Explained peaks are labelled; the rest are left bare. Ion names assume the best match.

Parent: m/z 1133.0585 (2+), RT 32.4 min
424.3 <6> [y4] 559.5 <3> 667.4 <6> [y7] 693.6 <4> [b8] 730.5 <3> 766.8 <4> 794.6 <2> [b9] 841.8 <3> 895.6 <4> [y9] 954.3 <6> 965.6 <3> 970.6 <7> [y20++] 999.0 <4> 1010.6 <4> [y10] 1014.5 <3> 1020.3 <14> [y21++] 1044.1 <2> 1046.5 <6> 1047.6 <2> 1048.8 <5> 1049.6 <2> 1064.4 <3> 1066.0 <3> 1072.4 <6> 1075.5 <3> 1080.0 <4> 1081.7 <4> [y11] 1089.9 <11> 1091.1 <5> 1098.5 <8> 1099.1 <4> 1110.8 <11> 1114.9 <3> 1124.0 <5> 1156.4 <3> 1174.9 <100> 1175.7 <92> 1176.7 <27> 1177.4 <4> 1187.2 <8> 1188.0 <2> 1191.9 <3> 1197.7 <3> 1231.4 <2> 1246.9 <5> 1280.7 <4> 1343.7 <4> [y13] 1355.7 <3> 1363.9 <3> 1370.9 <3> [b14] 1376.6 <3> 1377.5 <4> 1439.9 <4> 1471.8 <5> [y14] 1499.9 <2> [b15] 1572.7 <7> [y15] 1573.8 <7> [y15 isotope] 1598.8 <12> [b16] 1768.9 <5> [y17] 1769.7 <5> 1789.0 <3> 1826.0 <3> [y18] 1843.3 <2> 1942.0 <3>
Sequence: IIVGGGPVTQDFADEVGAN(+0.98)GYGK - fairly confident
Modifications: deamidation on N19
Theoretical neutral mass: 2264.0961 Da
Precursor error: +2.8 ppm
Share of listed intensity explained: 20%
Backbone bonds with an ion: 13 of 22
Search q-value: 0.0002
Order taken from the database: P7-V8, D11-F12, G17-N19, G20-K23

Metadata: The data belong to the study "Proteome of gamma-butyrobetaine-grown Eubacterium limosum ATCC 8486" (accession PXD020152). Biological source: Eubacterium limosum. Cells lysed (RIPA, urea/thiourea), TCA precipitated, reduced, alkylated, trypsin digested; online 2D LC (high-pH C18 in 8 fractions, then low-pH C18) on Orbitrap Fusion, data-dependent MS/MS. Sample conditions: strain: ATCC 8486; genome: CP019962.1; material: cells; treatment: gamma-butyrobetaine as growth substrate; dose: 50 mM; medium: defined anaerobic low salt medium. Protease for the digest: trypsin. Source instrument: Orbitrap Fusion. Low-resolution MS/MS; allow 0.5 m/z on fragment masses.